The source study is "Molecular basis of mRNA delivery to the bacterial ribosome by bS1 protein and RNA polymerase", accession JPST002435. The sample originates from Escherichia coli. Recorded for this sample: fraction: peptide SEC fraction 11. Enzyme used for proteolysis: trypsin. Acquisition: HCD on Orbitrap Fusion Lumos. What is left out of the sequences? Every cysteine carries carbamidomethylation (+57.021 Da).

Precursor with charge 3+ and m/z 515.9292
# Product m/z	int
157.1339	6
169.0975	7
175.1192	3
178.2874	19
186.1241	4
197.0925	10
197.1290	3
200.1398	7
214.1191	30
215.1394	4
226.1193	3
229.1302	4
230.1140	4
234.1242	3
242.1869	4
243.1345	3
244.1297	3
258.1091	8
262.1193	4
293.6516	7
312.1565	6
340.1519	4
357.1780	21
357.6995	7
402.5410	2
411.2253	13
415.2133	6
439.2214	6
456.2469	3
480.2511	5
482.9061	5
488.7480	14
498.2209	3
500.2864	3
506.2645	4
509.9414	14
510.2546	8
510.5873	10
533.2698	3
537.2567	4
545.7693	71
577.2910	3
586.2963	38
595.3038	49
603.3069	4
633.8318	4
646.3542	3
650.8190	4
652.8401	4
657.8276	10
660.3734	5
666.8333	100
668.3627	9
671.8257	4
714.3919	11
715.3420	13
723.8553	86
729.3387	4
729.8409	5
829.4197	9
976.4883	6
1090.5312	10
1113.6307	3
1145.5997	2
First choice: VNE[+14.0157]VNFDKPENAR
Reliability: fairly confident
Bond coverage: 10 of 12; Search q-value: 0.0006; From protein: Transcription termination factor Rho (rho, P0AG32); Taxon: Escherichia coli; Order not fixed by the main ion series: P9-N11
Peak identities: 175.1192 -> y1, 586.2963 -> y5, 293.6516 -> y5^2, 714.3919 -> y6, 357.6995 -> y6^2, 829.4197 -> y7, 415.2133 -> y7^2, 976.4883 -> y8, 488.7480 -> y8^2, 1090.5312 -> y9, 545.7693 -> y9^2, 595.3038 -> y10^2, 666.8333 -> y11^2, 723.8553 -> y12^2, 482.9061 -> y12^3, 214.1191 -> b2, 357.1780 -> b3, 456.2469 -> b4, 650.8190 -> b11^2, 229.1302 -> y2-NH3, 537.2567 -> y9-NH3^2, 657.8276 -> y11-H2O^2, 715.3420 -> y12-NH3^2, 197.0925 -> b2-NH3, 340.1519 -> b3-NH3, 439.2214 -> b4-NH3, 186.1241 -> a2, 510.2546 -> precursor-NH3^3, 215.1394 -> int(E[+14.0157]V-CO), 230.1140 -> int(NE[+14.0157]-CO), 234.1242 -> int(NF-CO), 243.1345 -> int(E[+14.0157]V), 244.1297 -> int(DK), 258.1091 -> int(NE[+14.0157]), 262.1193 -> int(NF), 510.5873 -> precursor-NH3^3+i